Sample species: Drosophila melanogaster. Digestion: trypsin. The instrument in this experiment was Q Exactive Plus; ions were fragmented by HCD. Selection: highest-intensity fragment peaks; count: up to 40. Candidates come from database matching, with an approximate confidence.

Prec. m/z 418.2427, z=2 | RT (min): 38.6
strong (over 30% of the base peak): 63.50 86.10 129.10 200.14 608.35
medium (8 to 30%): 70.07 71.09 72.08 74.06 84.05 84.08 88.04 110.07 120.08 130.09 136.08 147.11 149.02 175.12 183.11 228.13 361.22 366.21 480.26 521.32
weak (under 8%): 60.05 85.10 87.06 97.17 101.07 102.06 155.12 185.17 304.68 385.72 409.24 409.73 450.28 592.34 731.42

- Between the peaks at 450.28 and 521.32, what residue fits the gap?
  gap=71.04; residue=alanine (A); residue mass=71.04

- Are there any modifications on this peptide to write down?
  Modifications to report: none.

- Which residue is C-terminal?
  Lysine, K.

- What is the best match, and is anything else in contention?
  NLSAFRK
Confidence: 0.99

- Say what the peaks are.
  60.05 (imm. S); 84.08 (imm. K-NH3); 86.10 (imm. L/I); 87.06 (a1); 120.08 (imm. F); 129.10 (y1-H2O); 130.09 (y1-NH3); 147.11 (y1); 200.14 (a2); 228.13 (b2); 304.68 (y5^2); 361.22 (y6^2); 409.24 (precursor-H2O^2); 409.73 (precursor-NH3^2); 450.28 (y3); 521.32 (y4); 608.35 (y5)